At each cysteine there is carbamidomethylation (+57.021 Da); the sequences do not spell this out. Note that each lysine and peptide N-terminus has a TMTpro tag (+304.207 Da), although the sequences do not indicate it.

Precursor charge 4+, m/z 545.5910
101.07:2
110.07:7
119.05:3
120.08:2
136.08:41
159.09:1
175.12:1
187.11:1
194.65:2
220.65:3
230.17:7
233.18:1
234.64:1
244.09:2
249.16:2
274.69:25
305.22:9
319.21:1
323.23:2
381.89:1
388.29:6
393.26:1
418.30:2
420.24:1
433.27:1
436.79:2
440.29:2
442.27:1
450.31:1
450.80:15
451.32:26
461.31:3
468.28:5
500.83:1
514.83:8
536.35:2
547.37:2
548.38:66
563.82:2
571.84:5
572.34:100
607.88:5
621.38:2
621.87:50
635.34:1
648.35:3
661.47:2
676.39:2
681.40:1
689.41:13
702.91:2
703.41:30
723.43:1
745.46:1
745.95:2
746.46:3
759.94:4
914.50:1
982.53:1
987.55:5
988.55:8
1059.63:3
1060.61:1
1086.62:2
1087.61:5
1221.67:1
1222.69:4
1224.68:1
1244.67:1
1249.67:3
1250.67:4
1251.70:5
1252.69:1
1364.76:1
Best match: YKQDVYLLPK
Est. probability: 99%
Other candidates: -
PTMs: only the fixed ones
Chemical formula: C85[13C]21H170N16[15N]6O25
Precursor mass error: +5.3 ppm
Intensity explained: 72%
Bonds covered: 9 of 9
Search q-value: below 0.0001
Observed mass: 2178.335 Da
Fragment matches:
101.07,Q immonium
136.08,Y immonium
244.09,QD internal
274.69,y2++
305.22,intact tag
440.29,a1
450.80,b2++
451.32,y1
468.28,b1
514.83,b3++
548.38,y2
563.82,b4-NH3++
572.34,b4++
621.87,b5++
676.39,KQD internal
703.41,b6++
759.94,b7++

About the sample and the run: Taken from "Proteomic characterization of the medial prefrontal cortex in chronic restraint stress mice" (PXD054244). Derived from Mus musculus. Conditions of this sample: material: medial prefrontal cortex. The peptides come from proteins digested with trypsin. MS/MS acquired on Orbitrap Fusion Lumos.